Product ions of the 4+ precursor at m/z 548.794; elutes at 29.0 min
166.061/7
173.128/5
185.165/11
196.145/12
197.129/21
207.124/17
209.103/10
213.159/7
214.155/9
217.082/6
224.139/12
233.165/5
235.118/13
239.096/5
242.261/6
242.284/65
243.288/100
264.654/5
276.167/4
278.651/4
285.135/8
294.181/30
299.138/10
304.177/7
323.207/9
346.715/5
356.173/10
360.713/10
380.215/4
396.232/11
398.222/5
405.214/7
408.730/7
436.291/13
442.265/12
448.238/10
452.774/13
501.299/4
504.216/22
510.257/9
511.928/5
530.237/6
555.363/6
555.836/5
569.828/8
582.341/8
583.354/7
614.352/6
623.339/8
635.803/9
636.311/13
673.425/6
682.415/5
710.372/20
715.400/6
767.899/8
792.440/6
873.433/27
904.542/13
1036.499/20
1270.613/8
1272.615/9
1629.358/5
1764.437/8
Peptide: QLVLFHALPHYYSLSEFK
Conf.: 0.90
PTMs: none
Molecular formula: C107H154N24O26
Calculated monoisotopic mass: 2191.1466 Da
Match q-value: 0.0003
Neutral mass: 2191.147 Da
Order not fixed by the main ion series: Q1-L8, P9-H10, S15-E16, F17-K18
Annotated peaks: 294.18 y2, 873.43 y7, 1036.50 y8, 710.37 y6, 452.77 b8-H2O^2+, 904.54 b8-H2O, 436.29 b4-H2O, 224.14 b2-H2O, 396.23 b7-H2O^2+, 360.71 b6-H2O^2+, 356.17 internal FHA, 214.16 a2, 635.80 y10^2+, 510.26 y4, 323.21 b3-H2O, 1270.61 y10, 623.34 y5, 569.83 b10-H2O^2+, 405.21 y3-H2O, 792.44 b7-NH3, 398.22 internal LFH, 501.30 b9-H2O^2+

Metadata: Apoplastic fluid or o-chlorophenol-extracted culture medium proteins (or gel pieces) reduced with TCEP, alkylated, Lys-C/trypsin digested, C18 desalted; flagellin digests extracted without trypsin. Nano-LC C18, Q Exactive DDA, HCD top10. Sample details: organism: Arabidopsis thaliana; strain: Columbia; material: native 2D gel piece of submerged culture medium; genotype: wild type; medium: B5 liquid medium with 1% sucrose; extract: in-gel Lys-C/trypsin digest. Proteins were cut into peptides with trypsin. Spectra were acquired by HCD fragmentation; the instrument was Q Exactive.